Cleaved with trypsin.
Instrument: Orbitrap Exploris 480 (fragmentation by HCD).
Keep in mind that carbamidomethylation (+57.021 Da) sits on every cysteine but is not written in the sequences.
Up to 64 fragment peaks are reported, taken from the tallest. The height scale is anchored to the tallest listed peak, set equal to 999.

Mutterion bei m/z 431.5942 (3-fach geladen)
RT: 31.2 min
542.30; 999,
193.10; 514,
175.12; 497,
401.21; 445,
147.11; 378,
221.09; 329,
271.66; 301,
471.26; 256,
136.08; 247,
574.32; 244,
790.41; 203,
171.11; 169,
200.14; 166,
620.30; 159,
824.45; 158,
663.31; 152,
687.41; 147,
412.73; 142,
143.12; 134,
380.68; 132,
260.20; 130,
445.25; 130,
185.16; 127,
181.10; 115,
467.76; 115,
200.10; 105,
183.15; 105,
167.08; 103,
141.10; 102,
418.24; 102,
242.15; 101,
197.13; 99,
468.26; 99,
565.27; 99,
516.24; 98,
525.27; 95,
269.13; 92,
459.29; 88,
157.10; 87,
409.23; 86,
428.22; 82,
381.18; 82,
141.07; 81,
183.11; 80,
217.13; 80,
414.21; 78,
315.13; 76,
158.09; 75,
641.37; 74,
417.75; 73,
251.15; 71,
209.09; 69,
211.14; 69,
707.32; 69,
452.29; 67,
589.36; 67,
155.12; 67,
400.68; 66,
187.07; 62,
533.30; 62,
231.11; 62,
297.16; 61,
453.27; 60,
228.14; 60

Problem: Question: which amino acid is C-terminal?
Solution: Lysine, written K.

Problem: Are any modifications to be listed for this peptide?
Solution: Yes, the following: deamidation on N7.

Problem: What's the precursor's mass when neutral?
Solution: 1291.761 Da. Working: subtract the proton mass 1.00728 from the m/z, then multiply by 3.

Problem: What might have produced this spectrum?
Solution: KVIQHLN(+0.98)AQLK
Confidence: secure, 99%

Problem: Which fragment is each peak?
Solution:
ion	m/z
y1	147.11
y2	260.20
y4	459.29
y5	574.32
y6	687.41
y7	824.45
y7²⁺	412.73
y9²⁺	533.30
b7²⁺	417.75
b8²⁺	453.27
y8-NH3²⁺	468.26
b2-NH3	211.14
b4-NH3	452.29
b7-NH3²⁺	409.23

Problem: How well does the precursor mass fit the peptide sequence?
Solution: The theoretical m/z is 431.5944, which gives an error of -0.3 ppm.

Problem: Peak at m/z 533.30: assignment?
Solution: Assignment for m/z 533.30: y9²⁺, i.e. the last 9 residues (IQHLNAQLK), charge 2+.

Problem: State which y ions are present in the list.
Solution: y1, y2, y4, y5, y6, y7 and y9.

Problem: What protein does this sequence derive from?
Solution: Bacterioferritin (bfr, Q1LRU2), residues 6 to 16.